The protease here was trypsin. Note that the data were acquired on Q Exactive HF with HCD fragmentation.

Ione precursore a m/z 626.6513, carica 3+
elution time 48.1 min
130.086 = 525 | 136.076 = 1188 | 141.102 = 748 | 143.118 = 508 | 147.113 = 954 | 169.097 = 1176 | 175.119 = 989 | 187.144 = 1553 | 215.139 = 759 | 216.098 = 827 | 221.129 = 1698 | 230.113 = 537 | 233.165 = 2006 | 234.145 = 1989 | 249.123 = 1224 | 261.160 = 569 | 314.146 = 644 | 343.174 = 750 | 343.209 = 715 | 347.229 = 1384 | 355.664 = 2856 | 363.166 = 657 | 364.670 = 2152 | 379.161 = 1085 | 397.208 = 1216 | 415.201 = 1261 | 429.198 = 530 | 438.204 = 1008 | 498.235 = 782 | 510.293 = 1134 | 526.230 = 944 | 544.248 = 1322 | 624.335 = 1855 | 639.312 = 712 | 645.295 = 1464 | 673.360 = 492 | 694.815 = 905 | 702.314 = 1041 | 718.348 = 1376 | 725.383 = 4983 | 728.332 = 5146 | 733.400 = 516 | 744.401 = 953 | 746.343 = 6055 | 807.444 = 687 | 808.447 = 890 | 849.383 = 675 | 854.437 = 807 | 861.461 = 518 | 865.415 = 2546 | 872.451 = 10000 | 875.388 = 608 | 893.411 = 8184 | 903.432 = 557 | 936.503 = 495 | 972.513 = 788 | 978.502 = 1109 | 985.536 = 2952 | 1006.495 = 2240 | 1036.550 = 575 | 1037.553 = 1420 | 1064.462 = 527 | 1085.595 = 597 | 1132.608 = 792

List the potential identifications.
RADGSGTTFIFTNYLSK (99%)

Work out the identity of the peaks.
y7 = 872.451, b9 = 893.411, b8 = 746.343, b8-H2O = 728.332, y6 = 725.383, y8 = 985.536, a9 = 865.415, b10 = 1006.495, b8-H2O^2+ = 364.670, int FI-CO = 233.165, y2 = 234.145, y5 = 624.335, int TF-CO = 221.129, b7 = 645.295, y3 = 347.229, a8 = 718.348, b6 = 544.248, int TF = 249.123, Y immonium = 136.076, y4 = 510.293, a10 = 978.502, int TNY = 379.161, b9-H2O^2+ = 438.204, y1 = 147.113, int FTNY = 526.230, int TN = 216.098, y7-H2O = 854.437, y9 = 1132.608, b3 = 343.174, int FTN = 363.166, b7-H2O^2+ = 314.146, int FI = 261.160, y1-NH3 = 130.086

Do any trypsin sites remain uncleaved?
n = 1; after R1.

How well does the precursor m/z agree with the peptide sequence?
Taking 626.6513 as the calculated m/z, the error equals +0.1 ppm.

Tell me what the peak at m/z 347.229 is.
The signal at m/z 347.229 corresponds to y3, namely the last 3 residues (LSK), charge 1+.